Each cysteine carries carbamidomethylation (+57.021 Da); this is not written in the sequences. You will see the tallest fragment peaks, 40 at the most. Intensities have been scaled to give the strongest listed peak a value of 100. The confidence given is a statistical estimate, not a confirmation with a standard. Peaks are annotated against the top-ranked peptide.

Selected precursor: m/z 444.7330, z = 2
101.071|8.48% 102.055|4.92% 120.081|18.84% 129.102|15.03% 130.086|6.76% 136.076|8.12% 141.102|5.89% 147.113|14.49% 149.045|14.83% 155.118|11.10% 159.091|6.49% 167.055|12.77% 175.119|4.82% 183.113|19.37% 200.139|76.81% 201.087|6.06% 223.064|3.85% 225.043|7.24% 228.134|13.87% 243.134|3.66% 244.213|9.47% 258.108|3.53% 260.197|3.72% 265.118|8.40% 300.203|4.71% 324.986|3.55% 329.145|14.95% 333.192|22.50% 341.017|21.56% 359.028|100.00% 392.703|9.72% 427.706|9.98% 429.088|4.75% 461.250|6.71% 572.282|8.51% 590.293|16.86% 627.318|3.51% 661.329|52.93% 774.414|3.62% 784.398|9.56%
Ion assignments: 147.113 = y(1) | 333.192 = y(2) | 461.250 = y(3) | 590.293 = y(4) | 661.329 = y(5) | 774.414 = y(6) | 228.134 = b(2) | 129.102 = y(1)-H2O | 130.086 = y(1)-NH3 | 572.282 = y(4)-H2O | 200.139 = a(2) | 329.145 = int(AEQ) | 101.071 = imm(Q) | 102.055 = imm(E) | 159.091 = imm(W)
Peptide matches:
#1 NLAEQWK | 99%
PTMs: none
Formula: C40H61N11O12
Calculated monoisotopic mass: 887.4501 Da
Share of listed intensity explained: 47%
Backbone bonds with an ion: 6 of 6
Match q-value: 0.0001
Protein: small monomeric GTPase (EHI_137700, A0A8U0WNZ9)
Protein positions: 138-144
Protein's organism: Entamoeba histolytica
Measured neutral mass: 887.451 Da

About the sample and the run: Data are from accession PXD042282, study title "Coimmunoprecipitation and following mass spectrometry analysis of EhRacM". The sample was sourced from Entamoeba histolytica HM-1:IMSS. Sample conditions: strain: HM-1:IMSS; material: trophozoites; genotype: HA-EhRacM overexpression; treatment: DSP crosslinking; medium: BIS medium; extract: anti-HA co-immunoprecipitation eluate. Protein digestion was performed with trypsin. Which instrument? Orbitrap Fusion Lumos.